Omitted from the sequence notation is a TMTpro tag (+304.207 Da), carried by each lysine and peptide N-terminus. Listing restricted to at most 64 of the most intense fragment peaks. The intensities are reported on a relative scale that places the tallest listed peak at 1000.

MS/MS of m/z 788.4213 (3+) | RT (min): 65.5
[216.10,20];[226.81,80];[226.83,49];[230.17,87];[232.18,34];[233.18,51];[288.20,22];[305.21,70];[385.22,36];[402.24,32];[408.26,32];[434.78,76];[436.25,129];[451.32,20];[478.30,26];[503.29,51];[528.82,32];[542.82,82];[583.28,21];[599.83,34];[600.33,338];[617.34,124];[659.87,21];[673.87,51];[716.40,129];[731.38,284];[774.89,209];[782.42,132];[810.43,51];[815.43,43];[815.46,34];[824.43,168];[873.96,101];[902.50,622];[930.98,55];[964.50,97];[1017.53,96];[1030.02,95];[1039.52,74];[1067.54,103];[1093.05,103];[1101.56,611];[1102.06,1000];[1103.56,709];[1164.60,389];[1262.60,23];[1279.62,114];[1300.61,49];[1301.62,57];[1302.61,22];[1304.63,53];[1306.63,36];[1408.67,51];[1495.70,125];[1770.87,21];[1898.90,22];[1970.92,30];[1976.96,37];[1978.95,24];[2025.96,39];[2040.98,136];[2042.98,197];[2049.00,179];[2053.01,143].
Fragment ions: 216.10 = int(NT), 288.20 = y2, 305.21 = cleaved tag, 385.22 = y3-NH3, 402.24 = y3, 408.26 = a1, 434.78 = b2(2+), 436.25 = b1, 478.30 = b3(2+), 503.29 = y4, 542.82 = b4(2+), 600.33 = b5(2+), 617.34 = y5, 673.87 = b6(2+), 716.40 = y6, 731.38 = b7(2+), 774.89 = b8(2+), 782.42 = precursor-H2O(3+), 815.43 = b9-H2O(2+), 824.43 = b9(2+), 873.96 = b10(2+), 902.50 = y8, 930.98 = b11(2+), 964.50 = y14(2+), 1017.53 = y9, 1030.02 = b13-NH3(2+), 1164.60 = y10, 1262.60 = y11-NH3, 1279.62 = y11, 1408.67 = y12, 1495.70 = y13
Best hit: MKSEDFDSVVNTNLR
Probability: 0.99
Could also be: none
Mods: only the fixed ones
Calculated mass: 2362.2448 Da
Bonds covered: 13 of 14
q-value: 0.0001
Organism: Bdellovibrio bacteriovorus
Neutral mass: 2362.242 Da

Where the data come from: The sample under study is from Bdellovibrio bacteriovorus HD100. Conditions of this sample: strain: HD100 and K-12 MG1655; material: cell pellet; genotype: wild type; medium: Ca/HEPES buffer. Proteins were subjected to digestion with trypsin. Instrument = Orbitrap Fusion Lumos.